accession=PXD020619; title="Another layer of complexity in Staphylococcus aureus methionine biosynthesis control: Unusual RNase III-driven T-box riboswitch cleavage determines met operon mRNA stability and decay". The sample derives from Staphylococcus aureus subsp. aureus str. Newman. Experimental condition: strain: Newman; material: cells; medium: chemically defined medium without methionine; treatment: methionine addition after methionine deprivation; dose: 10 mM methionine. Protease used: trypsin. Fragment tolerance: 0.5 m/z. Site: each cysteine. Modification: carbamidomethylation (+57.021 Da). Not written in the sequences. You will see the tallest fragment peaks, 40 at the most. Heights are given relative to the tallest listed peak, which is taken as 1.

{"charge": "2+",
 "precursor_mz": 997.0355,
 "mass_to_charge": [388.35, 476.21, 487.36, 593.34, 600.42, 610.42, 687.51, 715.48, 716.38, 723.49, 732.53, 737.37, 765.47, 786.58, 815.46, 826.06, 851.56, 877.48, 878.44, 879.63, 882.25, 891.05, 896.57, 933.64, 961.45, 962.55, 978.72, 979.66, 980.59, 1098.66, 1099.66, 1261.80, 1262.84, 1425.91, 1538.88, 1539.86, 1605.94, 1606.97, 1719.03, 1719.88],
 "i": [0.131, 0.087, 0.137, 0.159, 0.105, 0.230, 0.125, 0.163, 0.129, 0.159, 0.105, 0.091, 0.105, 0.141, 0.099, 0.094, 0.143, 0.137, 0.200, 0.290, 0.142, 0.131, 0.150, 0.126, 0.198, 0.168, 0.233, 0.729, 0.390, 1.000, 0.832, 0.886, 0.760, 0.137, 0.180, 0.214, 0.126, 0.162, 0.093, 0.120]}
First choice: IVLENYYTPNGEIVIQK (confident, 99%)
PTMs: none; Elemental formula: C92H145N21O28; Calculated monoisotopic mass: 1992.0568 Da; Mass error: -0.2 ppm; Matched intensity: 66%; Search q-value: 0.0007; Source protein: Uncharacterized protein (NWMN_0526, A0A0H3K768); Protein positions: 158-174; Taxon: Staphylococcus aureus
Ions assigned: 388.35 = y3, 487.36 = y4, 600.42 = y5, 715.48 = b6-NH3, 732.53 = b6, 786.58 = y7, 877.48 = b7-H2O, 878.44 = b7-NH3, 882.25 = y15-H2O²⁺, 891.05 = y15²⁺, 979.66 = y9-H2O or b8-NH3, 1098.66 = y10, 1099.66 = y10 isotope, 1261.80 = y11, 1262.84 = y11 isotope, 1538.88 = y13, 1539.86 = y13 isotope, 1605.94 = b14, 1719.03 = b15, 1719.88 = b15 isotope